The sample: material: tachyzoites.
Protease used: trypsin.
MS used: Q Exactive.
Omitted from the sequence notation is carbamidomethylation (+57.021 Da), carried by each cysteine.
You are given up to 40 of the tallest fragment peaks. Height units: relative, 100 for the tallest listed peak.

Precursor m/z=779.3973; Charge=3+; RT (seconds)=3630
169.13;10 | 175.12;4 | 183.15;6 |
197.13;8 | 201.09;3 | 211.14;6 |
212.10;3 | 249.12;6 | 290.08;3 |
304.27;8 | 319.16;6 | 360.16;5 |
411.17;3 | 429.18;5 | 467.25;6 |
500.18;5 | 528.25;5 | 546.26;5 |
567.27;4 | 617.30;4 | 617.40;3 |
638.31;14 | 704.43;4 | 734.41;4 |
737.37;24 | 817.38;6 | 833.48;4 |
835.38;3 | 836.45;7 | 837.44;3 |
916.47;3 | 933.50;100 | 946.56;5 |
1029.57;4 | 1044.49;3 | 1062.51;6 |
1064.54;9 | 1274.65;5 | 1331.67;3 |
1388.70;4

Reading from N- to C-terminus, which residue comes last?
Arginine [R].

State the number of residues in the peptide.
Residue count: 22.

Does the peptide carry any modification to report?
No, nothing to report.

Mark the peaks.
* 933.50 = y8
* 737.37 = y6
* 638.31 = y5
* 169.13 = PV-28 internal
* 1064.54 = y9
* 197.13 = PV internal
* 836.45 = y7
* 183.15 = PL-28 internal
* 467.25 = y8^2
* 1062.51 = b11
* 817.38 = b8-18
* 249.12 = a2
* 211.14 = PL internal
* 546.26 = b5-18
* 360.16 = b3-18
* 1274.65 = y11
* 175.12 = y1
* 1388.70 = y13
* 617.30 = b6-18
* 567.27 = y4
* 835.38 = b8
* 212.10 = GGP internal
* 1331.67 = y12
* 201.09 = AE internal
* 1044.49 = b11-18
* 916.47 = y8-17

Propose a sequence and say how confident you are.
EFTSVAEALGGPLMPVVAMNFR (confident, 99%)

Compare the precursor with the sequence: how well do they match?
The error is -0.2 ppm, given a calculated m/z of 779.3974.

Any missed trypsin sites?
There are none.

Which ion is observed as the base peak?
The signal at m/z 933.50 corresponds to y8, namely the last 8 residues (PVVAMNFR), charge 1+.

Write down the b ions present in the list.
b8 and b11.